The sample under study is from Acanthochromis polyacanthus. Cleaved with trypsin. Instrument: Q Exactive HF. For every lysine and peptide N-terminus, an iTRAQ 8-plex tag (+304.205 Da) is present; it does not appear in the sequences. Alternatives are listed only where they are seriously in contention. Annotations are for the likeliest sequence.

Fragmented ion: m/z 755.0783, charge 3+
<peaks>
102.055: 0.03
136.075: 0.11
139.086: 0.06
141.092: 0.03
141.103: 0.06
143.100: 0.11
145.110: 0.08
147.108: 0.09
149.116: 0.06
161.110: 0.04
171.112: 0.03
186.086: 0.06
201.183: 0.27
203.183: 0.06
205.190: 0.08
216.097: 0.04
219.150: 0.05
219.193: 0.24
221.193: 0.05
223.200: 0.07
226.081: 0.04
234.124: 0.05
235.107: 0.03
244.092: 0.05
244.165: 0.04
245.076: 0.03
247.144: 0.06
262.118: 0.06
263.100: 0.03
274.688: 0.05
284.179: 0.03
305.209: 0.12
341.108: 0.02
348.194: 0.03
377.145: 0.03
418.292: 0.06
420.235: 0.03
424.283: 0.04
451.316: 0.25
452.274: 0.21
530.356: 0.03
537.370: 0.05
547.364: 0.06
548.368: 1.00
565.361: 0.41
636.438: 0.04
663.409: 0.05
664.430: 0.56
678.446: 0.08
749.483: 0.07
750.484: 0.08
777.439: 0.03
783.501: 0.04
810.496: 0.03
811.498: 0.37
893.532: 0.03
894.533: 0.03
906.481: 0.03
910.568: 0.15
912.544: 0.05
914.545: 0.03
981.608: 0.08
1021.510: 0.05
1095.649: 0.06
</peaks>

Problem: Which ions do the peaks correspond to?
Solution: 451.32: y1+ +K; 548.37: y2+ +P; 274.69: y2++; 777.44: y4+ +ND; 906.48: y5+ +E; 1021.51: y6+ +D; 452.27: b1+ +F; 565.36: b2+ +L; 664.43: b3+ +V; 811.50: b4+ +F; 910.57: b5+ +V; 981.61: b6+ +A; 1095.65: b7+ +N; 530.36: y2-H2O+; 424.28: a1+; 537.37: a2+; 636.44: a3+; 783.50: a4+; 171.11: internal VA; 186.09: internal AN; 216.10: internal EN-CO; 219.15: internal VF-CO; 226.08: internal EN-H2O; 234.12: internal NF-CO; 235.11: internal FD-CO; 244.09: internal EN; 245.08: internal DE; 247.14: internal VF; 262.12: internal NF; 263.10: internal FD; 377.15: internal NFD; 102.06: E immonium; 305.21: tag ion

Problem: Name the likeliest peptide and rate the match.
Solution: FLVFVANFDENDPK
How sure: 0.99
Probably mixed in: LFIAYLNEVSQINK, charge 3, m/z 754.11; its peaks: 678.45: b3+; 749.48: b4+; 893.53: y5+; 912.54: b5+